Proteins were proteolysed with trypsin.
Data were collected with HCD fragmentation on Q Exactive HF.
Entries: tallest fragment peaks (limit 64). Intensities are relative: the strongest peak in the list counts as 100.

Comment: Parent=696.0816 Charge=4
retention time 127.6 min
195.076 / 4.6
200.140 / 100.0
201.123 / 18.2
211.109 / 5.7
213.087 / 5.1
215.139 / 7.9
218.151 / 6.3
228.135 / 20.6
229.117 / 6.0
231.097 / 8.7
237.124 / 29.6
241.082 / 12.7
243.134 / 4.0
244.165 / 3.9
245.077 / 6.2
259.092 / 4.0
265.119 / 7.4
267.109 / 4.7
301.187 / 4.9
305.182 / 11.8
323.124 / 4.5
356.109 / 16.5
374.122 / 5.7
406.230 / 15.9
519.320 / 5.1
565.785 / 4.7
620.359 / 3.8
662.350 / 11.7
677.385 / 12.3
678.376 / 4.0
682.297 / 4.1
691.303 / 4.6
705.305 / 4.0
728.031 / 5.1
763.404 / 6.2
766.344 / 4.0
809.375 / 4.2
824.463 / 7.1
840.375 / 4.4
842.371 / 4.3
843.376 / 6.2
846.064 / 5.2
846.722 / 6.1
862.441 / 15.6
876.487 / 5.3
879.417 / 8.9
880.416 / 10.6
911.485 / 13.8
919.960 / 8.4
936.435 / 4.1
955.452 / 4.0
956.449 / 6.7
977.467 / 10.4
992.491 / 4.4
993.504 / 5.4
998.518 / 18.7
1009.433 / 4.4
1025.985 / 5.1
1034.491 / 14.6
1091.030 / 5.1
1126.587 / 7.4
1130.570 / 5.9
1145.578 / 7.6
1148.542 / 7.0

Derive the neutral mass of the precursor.
Taking the proton mass 1.00728 off the m/z and then multiplying by 4 gives 2780.297 Da.

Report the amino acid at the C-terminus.
Lysine [K].

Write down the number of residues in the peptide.
It contains 25 residues.

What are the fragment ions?
200.140 [a2], 201.123 [y2-17], 211.109 [b2-17], 215.139 [int. TI], 218.151 [y2], 228.135 [b2], 229.117 [int. DL], 231.097 [int. EE-28], 241.082 [int. EE-18], 243.134 [int. IE], 245.077 [int. ED], 259.092 [int. EE], 305.182 [y3], 356.109 [int. EED-18], 374.122 [int. EED], 406.230 [y4], 519.320 [y5], 620.359 [y6], 677.385 [y7], 824.463 [y8], 862.441 [y16(2+)], 911.485 [y9], 919.960 [y17(2+)], 977.467 [y18(2+)], 998.518 [y10], 1025.985 [y19-17(2+)], 1034.491 [y19(2+)], 1091.030 [y20(2+)], 1145.578 [y11], 1148.542 [y21(2+)]

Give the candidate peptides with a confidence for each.
NIEEDLNDDGLRDHFSSFGTITSAK (99%)